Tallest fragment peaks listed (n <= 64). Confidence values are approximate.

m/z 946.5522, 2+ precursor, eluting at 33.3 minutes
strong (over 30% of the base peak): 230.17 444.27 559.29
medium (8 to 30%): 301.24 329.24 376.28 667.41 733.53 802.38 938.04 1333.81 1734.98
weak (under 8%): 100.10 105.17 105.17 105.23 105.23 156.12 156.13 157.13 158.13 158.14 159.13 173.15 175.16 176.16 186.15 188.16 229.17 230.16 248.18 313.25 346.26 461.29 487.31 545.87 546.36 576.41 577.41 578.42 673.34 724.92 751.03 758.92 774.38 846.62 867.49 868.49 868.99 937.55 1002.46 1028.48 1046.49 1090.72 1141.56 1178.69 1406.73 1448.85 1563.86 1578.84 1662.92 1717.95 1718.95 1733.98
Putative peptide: (+229.16)-VDDNEE(+14.02)TIK(+229.16)K(+229.16)
Posterior probability: 90%
Alternatives: none in contention
Elemental formula: C74[13C]12H145N16[15N]3O27; Theoretical neutral mass: 1891.0871 Da; Share of listed intensity explained: 73%; Bond coverage: 8 of 9; Organism: Mus musculus; Measured neutral mass: 1891.090 Da; Order taken from the database: E6-T7
Ion assignments:
230.17 tag ion
301.24 a1
329.24 b1
376.28 y1
444.27 b2
545.87 y5++
559.29 b3
667.41 y7++
673.34 b4
724.92 y8++
733.53 y2
758.92 b9++
774.38 a5
802.38 b5
846.62 y3
937.55 prec-H2O++
938.04 prec-NH3++
1028.48 b7-H2O
1046.49 b7
1090.72 y5
1141.56 b8-H2O
1333.81 y7
1448.85 y8
1563.86 y9

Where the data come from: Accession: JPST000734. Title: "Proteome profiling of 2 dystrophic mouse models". Source species: Mus musculus. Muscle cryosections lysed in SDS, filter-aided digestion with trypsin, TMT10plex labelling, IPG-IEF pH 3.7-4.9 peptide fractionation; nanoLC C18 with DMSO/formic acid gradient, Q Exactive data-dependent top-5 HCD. The peptides result from digestion with trypsin. Fragment spectra were generated by HCD and measured on Q Exactive.